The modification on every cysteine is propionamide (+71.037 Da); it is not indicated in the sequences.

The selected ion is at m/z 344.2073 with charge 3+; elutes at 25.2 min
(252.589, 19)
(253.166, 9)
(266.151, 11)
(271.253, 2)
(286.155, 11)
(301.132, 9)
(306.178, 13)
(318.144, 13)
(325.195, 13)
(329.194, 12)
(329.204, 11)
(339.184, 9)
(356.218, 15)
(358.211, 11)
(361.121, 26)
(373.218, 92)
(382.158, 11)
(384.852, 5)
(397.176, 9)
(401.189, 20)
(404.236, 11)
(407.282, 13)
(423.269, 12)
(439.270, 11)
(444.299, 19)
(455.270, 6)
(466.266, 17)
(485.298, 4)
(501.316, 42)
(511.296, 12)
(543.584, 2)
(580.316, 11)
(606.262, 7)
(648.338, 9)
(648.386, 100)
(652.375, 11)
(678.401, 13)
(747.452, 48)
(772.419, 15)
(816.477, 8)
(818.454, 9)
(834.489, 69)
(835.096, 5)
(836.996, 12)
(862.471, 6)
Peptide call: VPSVFKPTR
Confidence: 99%
Could also be: -
Modified residues: none
Theoretical neutral mass: 1029.5971 Da
Error: +2.9 ppm
Share of listed intensity explained: 49%
Cleavages seen: 6 of 8
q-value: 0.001
Precursor neutral mass: 1029.600 Da
Cleavage: one end was not made by the enzyme
Residues the ladder does not order: P7-R9
Matched peaks: 266.151 [b3-H2O+]; 373.218 [y3+]; 466.266 [y8++]; 501.316 [y4+]; 648.386 [y5+]; 747.452 [y6+]; 816.477 [y7-H2O+]; 834.489 [y7+]

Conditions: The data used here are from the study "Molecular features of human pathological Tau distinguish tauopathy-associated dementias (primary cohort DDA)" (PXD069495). The sample is from Homo sapiens. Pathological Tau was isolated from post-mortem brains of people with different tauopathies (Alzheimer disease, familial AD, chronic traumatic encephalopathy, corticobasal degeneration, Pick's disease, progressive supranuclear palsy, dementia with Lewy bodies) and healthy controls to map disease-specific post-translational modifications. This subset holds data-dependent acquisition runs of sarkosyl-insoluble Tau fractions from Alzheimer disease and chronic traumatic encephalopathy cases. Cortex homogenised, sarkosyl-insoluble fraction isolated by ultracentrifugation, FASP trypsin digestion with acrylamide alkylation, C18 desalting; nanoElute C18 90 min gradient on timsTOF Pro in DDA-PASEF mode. The sample: material: cerebral cortex; clinical group: chronic traumatic encephalopathy; extract: sarkosyl-insoluble fraction. Proteins were proteolysed with trypsin. Acquisition was done on timsTOF Pro.